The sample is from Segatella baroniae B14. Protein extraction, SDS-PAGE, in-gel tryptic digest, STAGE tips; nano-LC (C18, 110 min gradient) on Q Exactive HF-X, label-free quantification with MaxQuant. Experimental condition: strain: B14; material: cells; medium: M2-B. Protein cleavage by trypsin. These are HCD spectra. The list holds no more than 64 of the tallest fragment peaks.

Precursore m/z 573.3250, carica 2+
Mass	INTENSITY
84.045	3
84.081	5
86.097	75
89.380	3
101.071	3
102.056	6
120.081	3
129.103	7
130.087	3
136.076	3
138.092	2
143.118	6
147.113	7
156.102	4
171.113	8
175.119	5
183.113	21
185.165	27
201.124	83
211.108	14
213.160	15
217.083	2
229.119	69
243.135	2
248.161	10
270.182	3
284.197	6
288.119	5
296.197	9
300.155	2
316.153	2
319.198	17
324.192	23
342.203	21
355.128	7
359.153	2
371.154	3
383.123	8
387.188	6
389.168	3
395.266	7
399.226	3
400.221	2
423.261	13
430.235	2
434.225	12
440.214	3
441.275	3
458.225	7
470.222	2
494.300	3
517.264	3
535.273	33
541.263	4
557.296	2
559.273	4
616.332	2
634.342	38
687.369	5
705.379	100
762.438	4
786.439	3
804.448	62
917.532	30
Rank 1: EVIVAVTDATK 99%
Mods: none
Elemental formula: C50H88N12O18
Monoisotopic mass: 1144.6340 Da
Mass error: +1.3 ppm
Explained intensity: 86%
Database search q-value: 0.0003
From protein: Glucose-6-phosphate isomerase (pgi, D8DW79)
Residues: 171-181
Observed mass: 1144.635 Da
Order not fixed by the main ion series: E1-V2
Labelled peaks: 147.113 y1; 248.161 y2; 319.198 y3; 434.225 y4; 535.273 y5; 634.342 y6; 705.379 y7; 804.448 y8; 917.532 y9; 229.119 b2; 342.203 b3; 441.275 b4; 129.103 y1-18; 130.087 y1-17; 517.264 y5-18; 616.332 y6-18; 687.369 y7-18; 786.439 y8-18; 211.108 b2-18; 324.192 b3-18; 423.261 b4-18; 494.300 b5-18; 102.056 a1; 201.124 a2; 143.118 internal-VA-28; 171.113 internal-VA; 185.165 internal-VI-28; 213.160 internal-VI; 217.083 internal-TD; 270.182 internal-VAV; 284.197 internal-IVA; 288.119 internal-TDA; 316.153 internal-VTD; 387.188 internal-AVTD; 389.168 internal-TDAT; 84.045 E-18 immonium; 84.081 K-17 immonium; 86.097 L/I immonium